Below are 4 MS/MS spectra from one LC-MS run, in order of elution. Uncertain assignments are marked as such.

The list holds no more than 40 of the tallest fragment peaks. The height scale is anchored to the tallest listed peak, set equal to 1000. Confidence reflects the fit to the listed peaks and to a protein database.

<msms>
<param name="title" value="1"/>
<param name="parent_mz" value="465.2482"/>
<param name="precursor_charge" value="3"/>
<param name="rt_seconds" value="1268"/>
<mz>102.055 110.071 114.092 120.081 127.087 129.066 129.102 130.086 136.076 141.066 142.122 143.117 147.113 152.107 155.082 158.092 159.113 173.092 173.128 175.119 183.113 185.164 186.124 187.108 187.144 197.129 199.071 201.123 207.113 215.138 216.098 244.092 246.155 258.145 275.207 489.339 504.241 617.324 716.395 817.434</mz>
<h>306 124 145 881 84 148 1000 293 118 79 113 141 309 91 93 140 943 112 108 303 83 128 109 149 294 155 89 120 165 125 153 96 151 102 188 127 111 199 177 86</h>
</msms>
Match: unidentified
Precursor neutral mass: 1392.723 Da

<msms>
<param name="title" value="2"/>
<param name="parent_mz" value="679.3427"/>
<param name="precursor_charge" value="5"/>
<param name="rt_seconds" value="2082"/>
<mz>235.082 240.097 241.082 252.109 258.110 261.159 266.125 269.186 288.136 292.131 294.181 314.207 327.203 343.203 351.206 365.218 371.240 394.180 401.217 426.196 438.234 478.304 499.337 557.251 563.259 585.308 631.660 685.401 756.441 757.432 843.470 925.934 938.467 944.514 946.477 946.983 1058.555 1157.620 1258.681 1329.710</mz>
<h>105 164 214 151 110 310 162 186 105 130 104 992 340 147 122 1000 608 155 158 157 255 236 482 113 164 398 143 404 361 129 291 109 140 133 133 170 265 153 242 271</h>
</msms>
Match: NVIIWGNHSSTQYPDVNHATVNTSAGEKPVR with an M+1 precursor - 90%
Precursor neutral mass: 3391.677 Da (M+1 peak)
Stretches of unproven order: N1-I3, I4-Y13, P14-H18, G26-E27, P29-R31
Labelled peaks:
- 371.240: y3
- 499.337: y4
- 685.401: y6
- 343.203: y6(2+)
- 756.441: y7
- 843.470: y8
- 944.514: y9
- 1058.555: y10
- 1157.620: y11
- 1258.681: y12
- 1329.710: y13
- 946.477: y18(2+)
- 327.203: b3
- 240.097: internal-AGE-H2O
- 258.110: internal-AGE
- 426.196: internal-PDVN
- 563.259: internal-PDVNH
- 946.983: y18(2+)+i

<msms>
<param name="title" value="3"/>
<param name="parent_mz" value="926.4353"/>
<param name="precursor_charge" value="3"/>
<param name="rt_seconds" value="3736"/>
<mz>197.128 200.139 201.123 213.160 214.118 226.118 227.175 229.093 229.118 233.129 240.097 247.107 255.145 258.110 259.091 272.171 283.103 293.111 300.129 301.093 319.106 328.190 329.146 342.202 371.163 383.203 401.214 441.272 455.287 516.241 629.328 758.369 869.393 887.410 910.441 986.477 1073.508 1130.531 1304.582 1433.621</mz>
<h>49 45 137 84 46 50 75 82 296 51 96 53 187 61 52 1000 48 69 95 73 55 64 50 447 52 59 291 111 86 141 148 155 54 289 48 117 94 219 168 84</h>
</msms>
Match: IDILVNNAAEQYEC[Propionamide]GSVEEIDEPR - 90%
Precursor error: -0.7 ppm
Precursor neutral mass: 2776.284 Da
Stretches of unproven order: I1-D2, V5-Y12, P23-R24
Labelled peaks:
- 272.171: y2
- 401.214: y3
- 516.241: y4
- 629.328: y5
- 758.369: y6
- 887.410: y7
- 986.477: y8
- 1073.508: y9
- 1130.531: y10
- 1304.582: y11
- 1433.621: y12
- 229.118: b2
- 342.202: b3
- 455.287: b4
- 255.145: y2-NH3
- 383.203: y3-H2O
- 869.393: y7-H2O
- 201.123: a2
- 213.160: internal-LV
- 214.118: internal-VN
- 227.175: internal-IL
- 229.093: internal-NN
- 240.097: internal-EQ-H2O
- 258.110: internal-EQ
- 259.091: internal-EE
- 293.111: internal-YE
- 300.129: internal-NNA
- 319.106: internal-C[Propionamide]GS
- 329.146: internal-AEQ
- 441.272: internal-DILV

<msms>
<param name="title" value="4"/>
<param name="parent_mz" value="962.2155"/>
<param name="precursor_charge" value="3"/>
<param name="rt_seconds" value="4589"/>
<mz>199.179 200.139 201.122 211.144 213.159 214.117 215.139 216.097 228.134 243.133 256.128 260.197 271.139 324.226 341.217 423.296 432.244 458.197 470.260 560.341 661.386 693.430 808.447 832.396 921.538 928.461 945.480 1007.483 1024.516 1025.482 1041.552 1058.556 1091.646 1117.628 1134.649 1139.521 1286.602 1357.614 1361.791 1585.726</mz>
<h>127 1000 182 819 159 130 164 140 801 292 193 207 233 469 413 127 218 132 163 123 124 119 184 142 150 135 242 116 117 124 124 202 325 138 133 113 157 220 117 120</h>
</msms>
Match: unknown
Precursor neutral mass: 2883.625 Da

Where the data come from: Proteins were proteolysed with trypsin. The fragmentation method was HCD.